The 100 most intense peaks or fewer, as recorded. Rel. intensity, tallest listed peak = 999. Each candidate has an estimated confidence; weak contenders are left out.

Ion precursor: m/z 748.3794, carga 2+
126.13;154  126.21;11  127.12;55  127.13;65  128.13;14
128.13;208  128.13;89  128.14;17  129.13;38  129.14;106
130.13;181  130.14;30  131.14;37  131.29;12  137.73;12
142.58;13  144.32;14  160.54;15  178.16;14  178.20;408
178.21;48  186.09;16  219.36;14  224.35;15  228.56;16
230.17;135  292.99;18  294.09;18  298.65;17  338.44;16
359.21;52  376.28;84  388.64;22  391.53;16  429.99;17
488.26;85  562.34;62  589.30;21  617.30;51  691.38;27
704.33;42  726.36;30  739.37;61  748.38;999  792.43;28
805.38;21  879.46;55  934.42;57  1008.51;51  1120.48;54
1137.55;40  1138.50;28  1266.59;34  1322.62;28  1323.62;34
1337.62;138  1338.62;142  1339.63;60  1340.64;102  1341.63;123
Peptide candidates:
- (+229.16)-EEESTEGEK(+229.16) (confidence 0.99)
Modifications: a TMT 6/10/11-plex tag on the N-terminus and a TMT 6/10/11-plex tag on K9 | Error: -0.9 ppm | Source protein: Chromodomain-helicase-DNA-binding protein 4 (Chd4, Q6PDQ2) | Location: 1566-1574 | Organism: Mus musculus | Observed mass: 1494.744 Da | Residues the ladder does not order: G7-E8
Matched peaks:
748.38	parent^2
128.13	tag reporter
130.13	tag reporter
126.13	tag reporter
230.17	tag ion
129.14	tag reporter
128.13	tag reporter
488.26	b2
376.28	y1
127.13	tag reporter
562.34	y3
739.37	parent-18^2
934.42	b6
879.46	y6
127.12	tag reporter
1120.48	b8
359.21	b1
617.30	b3
1008.51	y7
704.33	b4
1137.55	y8
129.13	tag reporter
131.14	tag reporter
130.14	tag reporter
792.43	y5
691.38	y4
805.38	b5
589.30	a3
128.14	tag reporter
128.13	tag reporter

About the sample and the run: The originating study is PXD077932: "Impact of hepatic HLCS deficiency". This one is from Mus musculus. Sample details: run type: fraction series; material: liver; genotype: Hlcs floxed; time: 24 h fasted; tmt mix: eGFP-injected control and iCre-injected Hlcs liver knockout; fraction: 22. Proteins were digested with trypsin. Precursors were fragmented using HCD; instrument: Orbitrap Fusion Lumos.